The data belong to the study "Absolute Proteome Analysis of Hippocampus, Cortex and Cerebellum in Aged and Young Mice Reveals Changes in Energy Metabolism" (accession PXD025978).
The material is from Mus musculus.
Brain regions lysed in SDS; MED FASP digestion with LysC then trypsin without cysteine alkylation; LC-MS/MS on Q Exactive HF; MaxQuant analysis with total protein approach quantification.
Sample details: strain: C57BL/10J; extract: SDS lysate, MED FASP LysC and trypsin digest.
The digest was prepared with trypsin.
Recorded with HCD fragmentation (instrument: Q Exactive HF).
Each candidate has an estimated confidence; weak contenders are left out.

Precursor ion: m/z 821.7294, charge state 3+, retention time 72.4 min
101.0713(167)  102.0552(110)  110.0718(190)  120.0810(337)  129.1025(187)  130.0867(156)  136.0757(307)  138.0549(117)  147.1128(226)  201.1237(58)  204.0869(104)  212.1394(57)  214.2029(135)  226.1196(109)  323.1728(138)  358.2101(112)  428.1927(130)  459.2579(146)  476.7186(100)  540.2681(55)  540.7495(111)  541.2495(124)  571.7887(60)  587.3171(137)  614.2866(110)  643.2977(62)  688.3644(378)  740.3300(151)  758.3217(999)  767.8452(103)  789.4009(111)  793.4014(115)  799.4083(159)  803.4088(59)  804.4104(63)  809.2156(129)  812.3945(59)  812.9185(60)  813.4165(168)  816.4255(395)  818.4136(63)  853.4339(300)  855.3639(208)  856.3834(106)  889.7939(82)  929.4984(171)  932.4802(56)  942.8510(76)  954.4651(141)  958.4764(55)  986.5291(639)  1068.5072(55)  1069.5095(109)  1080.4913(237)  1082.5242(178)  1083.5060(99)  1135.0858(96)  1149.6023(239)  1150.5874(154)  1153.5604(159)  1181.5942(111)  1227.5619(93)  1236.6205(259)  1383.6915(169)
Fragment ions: 147.1128 (y1 +K); 358.2101 (y4 +GGP); 459.2579 (y5 +T); 587.3171 (y6 +Q); 688.3644 (y7 +T); 816.4255 (y8 +Q); 929.4984 (y9 +L); 986.5291 (y10 +G); 1149.6023 (y11 +Y); 1236.6205 (y12 +S); 1383.6915 (y13 +F); 853.4339 (y16++ +PPQ); 643.2977 (b5); 758.3217 (b6 +D); 428.1927 (b7++ +P); 476.7186 (b8++ +P); 1080.4913 (b9 +Q); 540.7495 (b9++); 1227.5619 (b10 +F); 614.2866 (b10++); 767.8452 (b13++ +SYG); 129.1025 (y1-H2O); 130.0867 (y1-NH3); 102.0552 (a1); 226.1196 (internal PQ); 323.1728 (internal PPQ); 101.0713 (immonium Q); 120.0810 (immonium F); 136.0757 (immonium Y); 541.2495 (b9++ M+1)
Best match: ERGWNDPPQFSYGLQTQTGGPK (confidence 99%)
Modified residues: none; Elemental formula: C109H159N31O35; Calculated monoisotopic mass: 2462.1615 Da; Matched intensity: 65%; Protein: Steroid receptor RNA activator 1 (Sra1, Q80VJ2); Species: Mus musculus; Neutral mass: 2462.166 Da; Residues the ladder does not order: E1-N5, G19-P21